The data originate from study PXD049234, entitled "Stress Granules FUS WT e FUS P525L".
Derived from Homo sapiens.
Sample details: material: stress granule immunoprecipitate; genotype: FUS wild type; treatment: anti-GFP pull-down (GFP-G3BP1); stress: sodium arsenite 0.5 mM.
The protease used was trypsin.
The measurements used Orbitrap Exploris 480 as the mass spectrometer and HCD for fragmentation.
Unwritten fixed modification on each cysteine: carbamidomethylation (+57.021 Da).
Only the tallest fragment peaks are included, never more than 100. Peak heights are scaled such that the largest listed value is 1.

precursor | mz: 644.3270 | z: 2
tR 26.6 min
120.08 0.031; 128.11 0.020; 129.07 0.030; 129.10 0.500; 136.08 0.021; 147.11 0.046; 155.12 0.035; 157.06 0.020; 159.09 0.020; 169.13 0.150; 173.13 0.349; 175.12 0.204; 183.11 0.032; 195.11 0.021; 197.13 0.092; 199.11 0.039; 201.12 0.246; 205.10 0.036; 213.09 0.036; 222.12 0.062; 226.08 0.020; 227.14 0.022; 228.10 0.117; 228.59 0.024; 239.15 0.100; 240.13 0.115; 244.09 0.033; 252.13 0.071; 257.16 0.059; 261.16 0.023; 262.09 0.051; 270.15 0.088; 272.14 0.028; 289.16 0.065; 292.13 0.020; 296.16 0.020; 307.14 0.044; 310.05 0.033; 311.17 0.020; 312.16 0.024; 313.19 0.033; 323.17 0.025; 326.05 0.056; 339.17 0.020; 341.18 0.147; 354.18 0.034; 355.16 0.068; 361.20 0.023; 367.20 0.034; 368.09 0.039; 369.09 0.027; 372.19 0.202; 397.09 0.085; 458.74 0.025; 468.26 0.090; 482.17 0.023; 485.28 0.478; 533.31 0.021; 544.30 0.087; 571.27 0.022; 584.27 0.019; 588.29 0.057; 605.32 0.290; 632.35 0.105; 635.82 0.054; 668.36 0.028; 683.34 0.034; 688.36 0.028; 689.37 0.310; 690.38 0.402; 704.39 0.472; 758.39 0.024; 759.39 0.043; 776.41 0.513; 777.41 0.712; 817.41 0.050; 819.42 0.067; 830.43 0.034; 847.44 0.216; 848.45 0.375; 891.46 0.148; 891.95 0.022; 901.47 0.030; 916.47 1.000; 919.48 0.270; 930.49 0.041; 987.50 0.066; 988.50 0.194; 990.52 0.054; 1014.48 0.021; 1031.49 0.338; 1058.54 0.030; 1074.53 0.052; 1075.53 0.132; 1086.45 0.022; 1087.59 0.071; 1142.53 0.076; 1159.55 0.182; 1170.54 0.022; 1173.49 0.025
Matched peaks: 175.12 is y1 +R, 361.20 is y2 +W, 605.32 is y4 +PF, 704.39 is y5 +V, 819.42 is y6 +D, 916.47 is y7 +P, 458.74 is y7^2, 1031.49 is y8 +D, 1159.55 is y9 +Q, 257.16 is b2 +KQ, 372.19 is b3 +D, 584.27 is b5 +PD, 683.34 is b6 +V, 588.29 is y4-NH3, 1142.53 is y9-NH3, 571.27 is y9-H2O^2, 239.15 is b2-H2O, 240.13 is b2-NH3, 354.18 is b3-H2O, 355.16 is b3-NH3, 635.82 is precursor-NH3^2, 312.16 is internal PDV, 120.08 is Imm-F, 159.09 is Imm-W
Best match: KQDPDVPFWR (prob. 99%)
Elemental formula: C60H86N16O16
Calculated mass: 1286.6408 Da
Error: -1.0 ppm
Share of listed intensity explained: 32%
Bond coverage: 8 of 9
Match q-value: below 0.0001
From protein: Enhancer of mRNA-decapping protein 4 (EDC4, Q6P2E9)
Location: 359-368
Protein's organism: Homo sapiens
Neutral mass: 1286.639 Da
Stretches of unproven order: P7-F8